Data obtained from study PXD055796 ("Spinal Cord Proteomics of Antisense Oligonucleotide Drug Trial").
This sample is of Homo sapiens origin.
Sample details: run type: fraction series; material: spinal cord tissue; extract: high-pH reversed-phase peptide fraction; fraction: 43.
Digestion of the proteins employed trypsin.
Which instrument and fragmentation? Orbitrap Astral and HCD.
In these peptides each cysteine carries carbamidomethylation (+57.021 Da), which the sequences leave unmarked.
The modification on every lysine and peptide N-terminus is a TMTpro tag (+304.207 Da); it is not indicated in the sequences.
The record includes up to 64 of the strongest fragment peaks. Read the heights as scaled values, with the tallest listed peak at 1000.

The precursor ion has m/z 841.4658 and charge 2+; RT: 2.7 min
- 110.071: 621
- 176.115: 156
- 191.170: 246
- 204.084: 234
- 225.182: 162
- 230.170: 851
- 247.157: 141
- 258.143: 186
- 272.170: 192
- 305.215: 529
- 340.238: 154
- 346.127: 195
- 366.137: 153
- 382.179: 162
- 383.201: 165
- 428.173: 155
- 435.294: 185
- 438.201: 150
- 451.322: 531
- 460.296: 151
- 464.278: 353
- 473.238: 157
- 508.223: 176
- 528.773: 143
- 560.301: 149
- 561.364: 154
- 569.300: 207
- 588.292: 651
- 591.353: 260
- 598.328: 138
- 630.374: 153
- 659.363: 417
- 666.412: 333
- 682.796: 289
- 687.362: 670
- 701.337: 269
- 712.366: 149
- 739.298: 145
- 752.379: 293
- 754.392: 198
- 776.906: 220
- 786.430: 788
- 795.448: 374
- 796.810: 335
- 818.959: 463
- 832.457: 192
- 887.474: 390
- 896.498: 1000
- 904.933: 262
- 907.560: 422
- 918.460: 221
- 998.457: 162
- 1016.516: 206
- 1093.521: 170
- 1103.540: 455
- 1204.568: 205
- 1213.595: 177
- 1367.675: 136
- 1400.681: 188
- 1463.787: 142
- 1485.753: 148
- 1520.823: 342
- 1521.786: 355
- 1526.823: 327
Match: N[-17.0265]GEVVTESQK
Reliability: 70%
Alternatives: -
Ion assignments: [(896.498, "y5"), (786.430, "b5"), (687.362, "b4"), (588.292, "b3"), (451.322, "y1"), (305.215, "tag ion"), (1103.540, "b8"), (659.363, "a4"), (887.474, "b6"), (795.448, "y4"), (666.412, "y3"), (1016.516, "b7"), (832.457, "precursor-H2O++"), (1213.595, "b9-H2O"), (561.364, "y2-H2O"), (560.301, "a3")]